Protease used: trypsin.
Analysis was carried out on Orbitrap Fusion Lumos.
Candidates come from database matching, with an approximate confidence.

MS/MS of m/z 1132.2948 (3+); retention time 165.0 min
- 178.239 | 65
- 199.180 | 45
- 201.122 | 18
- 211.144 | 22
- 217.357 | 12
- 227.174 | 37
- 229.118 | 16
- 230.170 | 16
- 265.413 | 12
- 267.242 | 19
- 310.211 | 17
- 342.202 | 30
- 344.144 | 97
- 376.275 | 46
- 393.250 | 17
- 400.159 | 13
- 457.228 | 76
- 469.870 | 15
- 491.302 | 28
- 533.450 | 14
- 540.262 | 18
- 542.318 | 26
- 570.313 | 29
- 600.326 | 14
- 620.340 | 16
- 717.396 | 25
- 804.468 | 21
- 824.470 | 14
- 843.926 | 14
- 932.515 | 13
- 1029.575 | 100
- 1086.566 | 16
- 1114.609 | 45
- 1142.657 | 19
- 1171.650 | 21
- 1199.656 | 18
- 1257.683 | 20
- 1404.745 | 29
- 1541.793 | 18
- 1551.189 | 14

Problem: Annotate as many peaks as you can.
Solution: {"y(1) +K[TMT6plex]": 376.275, "y(2) +D": 491.302, "y(3) +E": 620.340, "y(5) +AL": 804.468, "y(6) +Q": 932.515, "y(7) +P": 1029.575, "y(8) +L": 1142.657, "y(9) +D": 1257.683, "y(10) +F": 1404.745, "y(11) +H": 1541.793, "y(17)++": 1114.609, "b(2) +II": 227.174, "b(3) +D": 342.202, "b(4) +D": 457.228, "b(5) +L": 570.313, "y(12)-H2O++": 843.926, "a(2)": 199.180, "a(5)": 542.318, "internal VT": 201.122, "internal IP": 211.144, "internal ID": 229.118, "internal VIP": 310.211, "internal IDD": 344.144, "internal HFD": 400.159, "intact tag": 230.170}

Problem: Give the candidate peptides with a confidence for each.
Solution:
  IIDDLLTNGVIPIVTLYHFDLPQALEDK[TMT6plex], probability 0.99

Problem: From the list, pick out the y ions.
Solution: y1, y2, y3, y5, y6, y7, y8, y9, y10, y11 and y17.

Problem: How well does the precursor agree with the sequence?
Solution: Expected m/z 1132.2952; deviation -0.4 ppm.

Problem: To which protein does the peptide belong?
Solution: Glucosylceramidase beta 3 (gene/pseudogene) (GBA3, A0ABI7ZG03), residues 103 to 130.

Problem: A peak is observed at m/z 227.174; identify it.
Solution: Ion b(2) is the peak at m/z 227.174: the first 2 residues (II), charge 1+.